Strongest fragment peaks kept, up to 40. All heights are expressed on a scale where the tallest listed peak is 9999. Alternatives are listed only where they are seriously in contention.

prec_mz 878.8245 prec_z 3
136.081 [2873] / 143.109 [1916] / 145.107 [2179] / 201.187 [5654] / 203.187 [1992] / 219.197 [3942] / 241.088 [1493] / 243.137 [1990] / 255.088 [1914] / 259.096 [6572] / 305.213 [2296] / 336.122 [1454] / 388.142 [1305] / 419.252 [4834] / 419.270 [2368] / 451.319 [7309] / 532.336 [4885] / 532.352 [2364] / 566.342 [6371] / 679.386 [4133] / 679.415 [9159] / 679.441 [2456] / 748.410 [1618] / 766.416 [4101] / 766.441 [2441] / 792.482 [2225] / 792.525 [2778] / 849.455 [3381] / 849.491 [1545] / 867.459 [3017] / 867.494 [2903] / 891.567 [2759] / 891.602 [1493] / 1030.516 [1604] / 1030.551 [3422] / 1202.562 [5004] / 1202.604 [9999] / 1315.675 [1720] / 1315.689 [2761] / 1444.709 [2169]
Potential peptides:
1) (+304.21)-NLFSTYGDLEEAVVILDK(+304.21) | 99%
Modifications: an iTRAQ 8-plex tag on the N-terminus and an iTRAQ 8-plex tag on K18; Monoisotopic mass: 2633.4414 Da; Error: +3.9 ppm; Residues the ladder does not order: G7-D8, E11-V13
Peak labels:
intact tag	305.21
internal YGD	336.12
b1	419.25
y1	451.32
b2	532.34
y2	566.34
b3	679.42
y3	679.44
b4	766.44
y4	792.53
b5-H2O	849.49
b5	867.49
y5	891.57
b6	1030.55
b8	1202.60
b9	1315.69
b10	1444.71

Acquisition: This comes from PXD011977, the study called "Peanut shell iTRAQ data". Sample from Arachis hypogaea. iTRAQ-labelled peptides pooled, fractionated by high-pH (pH 9.8) reversed-phase HPLC on a Prominence system, fractions analysed on a TripleTOF 5600. The sample: run type: fraction series; material: shell; extract: high-pH reversed-phase peptide fraction; itraq channels: mixed treatment conditions. The sample was digested using trypsin. Tandem mass spectra were obtained on TripleTOF 5600.